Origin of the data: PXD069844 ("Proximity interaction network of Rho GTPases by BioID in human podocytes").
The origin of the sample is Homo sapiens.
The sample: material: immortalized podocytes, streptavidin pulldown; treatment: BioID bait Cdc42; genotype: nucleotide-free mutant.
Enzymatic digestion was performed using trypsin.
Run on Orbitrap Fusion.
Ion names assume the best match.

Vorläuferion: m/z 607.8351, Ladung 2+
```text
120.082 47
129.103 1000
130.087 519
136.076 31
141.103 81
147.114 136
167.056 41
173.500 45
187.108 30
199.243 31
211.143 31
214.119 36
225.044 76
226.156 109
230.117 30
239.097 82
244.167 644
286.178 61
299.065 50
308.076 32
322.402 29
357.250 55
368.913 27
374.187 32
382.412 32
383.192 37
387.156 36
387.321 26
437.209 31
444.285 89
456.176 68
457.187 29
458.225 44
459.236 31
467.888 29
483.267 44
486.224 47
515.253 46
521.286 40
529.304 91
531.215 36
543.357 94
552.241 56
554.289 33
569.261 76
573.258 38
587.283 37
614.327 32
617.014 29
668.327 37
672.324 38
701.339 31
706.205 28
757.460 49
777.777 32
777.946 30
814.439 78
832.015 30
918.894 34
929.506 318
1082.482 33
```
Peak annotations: y1 +K 147.114; y2 +P 244.167; y3 +L 357.250; y4 +S 444.285; y5 +V 543.357; y7 +VD 757.460; y9 +GD 929.506; b2 +VK(cm) 286.178; b4 +GD 458.225; b6 +VD 672.324; y1-H2O 129.103; y1-NH3 130.087; y2-H2O 226.156; int(GDVD) 387.156
Peptide call: VK(cm)GDVDVSLPK
Probability correct: 0.65